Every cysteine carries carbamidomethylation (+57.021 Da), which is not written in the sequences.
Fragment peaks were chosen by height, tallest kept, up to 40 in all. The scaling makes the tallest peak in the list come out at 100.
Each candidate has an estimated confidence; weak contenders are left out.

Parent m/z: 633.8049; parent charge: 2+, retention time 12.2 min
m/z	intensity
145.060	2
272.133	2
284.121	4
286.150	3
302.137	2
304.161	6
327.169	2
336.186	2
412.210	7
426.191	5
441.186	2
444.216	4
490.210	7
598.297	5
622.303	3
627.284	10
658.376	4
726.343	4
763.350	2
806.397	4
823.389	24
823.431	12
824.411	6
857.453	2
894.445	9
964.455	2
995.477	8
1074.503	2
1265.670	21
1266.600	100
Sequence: AAETAPVHGEER (firm, 99%)
Modified residues: none; Chemical formula: C52H83N17O20; Calculated monoisotopic mass: 1265.6000 Da; Error: -3.8 ppm; Observed mass: 1265.595 Da; Specificity: one end was not made by the enzyme
Fragment assignments: y2 = 304.16 | y4 = 490.21 | y5 = 627.28 | y6 = 726.34 | y7 = 823.39 | y7++ = 412.21 | y8 = 894.45 | y9 = 995.48 | y11++ = 598.30 | b3 = 272.13 | b5 = 444.22 | y2-H2O = 286.15 | y7-NH3 = 806.40 | b5-H2O = 426.19 | b7-H2O = 622.30 | b11-H2O = 1074.50 | precursor = 1266.60 | internal AET-H2O = 284.12 | internal AET = 302.14

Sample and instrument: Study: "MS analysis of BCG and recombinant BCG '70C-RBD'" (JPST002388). The study checks expression of a recombinant fusion protein (MPB70 C-terminal region with the SARS-CoV-2 spike receptor-binding domain) in Mycobacterium bovis BCG. Culture filtrate and cell lysate of parental BCG and recombinant BCG 70C-RBD were separated by SDS-PAGE, and bands near 40 and 60 kDa were analysed by LC-MS/MS. Sample details: organism: Mycobacterium bovis BCG; medium: Sauton medium; extract: SDS-PAGE gel band, in-gel trypsin digest. Digestion of the proteins employed trypsin. The mass spectrometer used for acquisition was TripleTOF 5600.